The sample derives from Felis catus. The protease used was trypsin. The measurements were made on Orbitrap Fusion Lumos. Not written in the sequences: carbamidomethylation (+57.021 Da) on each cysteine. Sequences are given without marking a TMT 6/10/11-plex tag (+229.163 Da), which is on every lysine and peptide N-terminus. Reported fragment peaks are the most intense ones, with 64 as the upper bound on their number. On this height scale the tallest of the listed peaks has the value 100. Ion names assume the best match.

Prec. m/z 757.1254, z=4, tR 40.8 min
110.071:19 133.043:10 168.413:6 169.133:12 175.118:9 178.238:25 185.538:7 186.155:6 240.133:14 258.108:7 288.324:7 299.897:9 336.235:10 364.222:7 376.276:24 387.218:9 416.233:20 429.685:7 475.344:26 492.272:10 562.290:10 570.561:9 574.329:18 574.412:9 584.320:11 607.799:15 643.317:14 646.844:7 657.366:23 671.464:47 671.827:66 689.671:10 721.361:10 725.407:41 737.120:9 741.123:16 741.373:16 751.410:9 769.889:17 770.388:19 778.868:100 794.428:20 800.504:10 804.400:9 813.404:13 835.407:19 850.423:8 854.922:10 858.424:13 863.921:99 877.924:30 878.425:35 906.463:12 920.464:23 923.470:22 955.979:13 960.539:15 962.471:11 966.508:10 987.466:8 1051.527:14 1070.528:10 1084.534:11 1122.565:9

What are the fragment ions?
m/z 110.071: Imm-H
m/z 133.043: Imm-C(cam)
m/z 175.118: y1
m/z 416.233: b2
m/z 492.272: b8^2+
m/z 574.329: y5
m/z 584.320: b10^2+
m/z 657.366: y6-CH4SO
m/z 721.361: y6
m/z 741.123: parent-CH4SO^4+
m/z 741.373: parent-CH4SO^4+ 13C
m/z 778.868: b14^2+
m/z 794.428: y7-CH4SO
m/z 835.407: b15^2+
m/z 854.922: b16-H2O^2+
m/z 858.424: y7
m/z 863.921: b16^2+
m/z 920.464: b17^2+
m/z 923.470: y8-CH4SO
m/z 955.979: b18^2+
m/z 966.508: b8-NH3
m/z 987.466: y8
m/z 1051.527: y9-CH4SO
m/z 1084.534: b20^2+
m/z 1122.565: y10-CH4SO

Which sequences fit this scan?
ADSRPGGLPSGGCDLGIAQEHM[Oxidation]QAVTR [0.99]